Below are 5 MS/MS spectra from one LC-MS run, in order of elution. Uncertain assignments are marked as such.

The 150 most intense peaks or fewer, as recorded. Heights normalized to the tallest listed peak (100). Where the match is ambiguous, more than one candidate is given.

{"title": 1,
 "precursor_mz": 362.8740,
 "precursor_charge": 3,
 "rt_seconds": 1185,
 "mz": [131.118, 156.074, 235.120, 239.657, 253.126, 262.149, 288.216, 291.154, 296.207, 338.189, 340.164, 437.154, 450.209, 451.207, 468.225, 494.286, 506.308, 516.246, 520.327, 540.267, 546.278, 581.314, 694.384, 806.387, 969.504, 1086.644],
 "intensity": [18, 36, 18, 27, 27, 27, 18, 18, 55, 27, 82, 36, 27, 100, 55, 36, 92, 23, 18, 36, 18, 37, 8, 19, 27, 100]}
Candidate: not identified

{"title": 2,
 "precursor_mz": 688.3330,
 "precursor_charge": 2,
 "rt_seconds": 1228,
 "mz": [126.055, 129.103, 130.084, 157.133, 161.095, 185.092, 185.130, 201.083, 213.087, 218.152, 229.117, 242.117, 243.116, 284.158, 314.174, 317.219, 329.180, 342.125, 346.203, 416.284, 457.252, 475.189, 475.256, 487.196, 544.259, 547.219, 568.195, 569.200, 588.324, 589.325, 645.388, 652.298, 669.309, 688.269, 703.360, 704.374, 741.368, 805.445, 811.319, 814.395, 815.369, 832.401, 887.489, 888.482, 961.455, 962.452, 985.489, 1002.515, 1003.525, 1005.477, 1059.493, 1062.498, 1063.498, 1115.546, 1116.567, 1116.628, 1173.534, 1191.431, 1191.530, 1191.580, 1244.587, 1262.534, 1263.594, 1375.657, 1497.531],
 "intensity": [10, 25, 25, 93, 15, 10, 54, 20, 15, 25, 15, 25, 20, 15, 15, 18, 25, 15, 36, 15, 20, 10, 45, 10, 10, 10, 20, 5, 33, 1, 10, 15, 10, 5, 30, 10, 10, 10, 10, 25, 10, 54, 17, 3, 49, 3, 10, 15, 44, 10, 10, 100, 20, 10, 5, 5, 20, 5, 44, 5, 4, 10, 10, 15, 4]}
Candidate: unknown

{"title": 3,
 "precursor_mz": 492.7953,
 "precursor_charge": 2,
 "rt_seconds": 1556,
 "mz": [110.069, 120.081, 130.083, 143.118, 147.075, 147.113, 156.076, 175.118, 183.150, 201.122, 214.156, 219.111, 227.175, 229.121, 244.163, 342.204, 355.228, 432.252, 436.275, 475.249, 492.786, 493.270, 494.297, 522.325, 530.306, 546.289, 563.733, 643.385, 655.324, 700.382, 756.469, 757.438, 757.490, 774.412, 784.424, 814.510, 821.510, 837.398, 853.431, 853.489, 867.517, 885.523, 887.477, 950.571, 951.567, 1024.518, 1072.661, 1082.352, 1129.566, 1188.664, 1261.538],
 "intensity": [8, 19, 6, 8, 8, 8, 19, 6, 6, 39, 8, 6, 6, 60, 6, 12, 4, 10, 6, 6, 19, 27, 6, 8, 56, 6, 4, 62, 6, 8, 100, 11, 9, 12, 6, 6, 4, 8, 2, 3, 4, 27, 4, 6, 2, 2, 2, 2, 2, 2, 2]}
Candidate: VEILNQIR
Probability: 85%
Fragment assignments: 175.118 y1, 530.306 y4, 643.385 y5, 756.469 y6, 885.523 y7, 229.121 b2, 342.204 b3, 867.517 y7-H2O, 201.122 a2, 227.175 int. IL

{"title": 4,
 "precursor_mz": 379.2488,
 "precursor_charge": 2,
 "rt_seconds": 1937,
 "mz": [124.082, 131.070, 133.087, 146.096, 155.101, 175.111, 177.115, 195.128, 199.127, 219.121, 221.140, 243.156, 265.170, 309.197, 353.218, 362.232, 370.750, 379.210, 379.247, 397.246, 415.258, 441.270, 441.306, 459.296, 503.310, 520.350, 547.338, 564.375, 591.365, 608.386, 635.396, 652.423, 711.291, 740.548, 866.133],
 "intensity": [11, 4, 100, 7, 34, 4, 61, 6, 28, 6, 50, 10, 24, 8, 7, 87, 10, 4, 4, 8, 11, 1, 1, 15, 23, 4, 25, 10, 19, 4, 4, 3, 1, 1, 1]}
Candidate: not identified

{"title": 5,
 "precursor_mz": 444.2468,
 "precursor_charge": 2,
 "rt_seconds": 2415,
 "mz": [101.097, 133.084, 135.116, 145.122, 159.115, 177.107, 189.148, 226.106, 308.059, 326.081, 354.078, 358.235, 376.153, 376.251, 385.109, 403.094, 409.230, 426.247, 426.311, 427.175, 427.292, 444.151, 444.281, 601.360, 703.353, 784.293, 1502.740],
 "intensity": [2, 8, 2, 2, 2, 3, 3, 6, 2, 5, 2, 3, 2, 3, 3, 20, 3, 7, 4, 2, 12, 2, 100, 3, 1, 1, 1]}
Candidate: no confident match

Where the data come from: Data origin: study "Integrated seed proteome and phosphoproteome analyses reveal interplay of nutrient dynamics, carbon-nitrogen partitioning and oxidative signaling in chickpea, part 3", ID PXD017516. This sample is of Cicer arietinum origin. Phenol extraction with methanolic ammonium acetate precipitation, TFE-based in-solution trypsin digestion, TiO2 phosphopeptide enrichment; LC-MS/MS on TripleTOF 6600. Proteolysis was carried out with trypsin. The peptides were measured on TripleTOF 6600.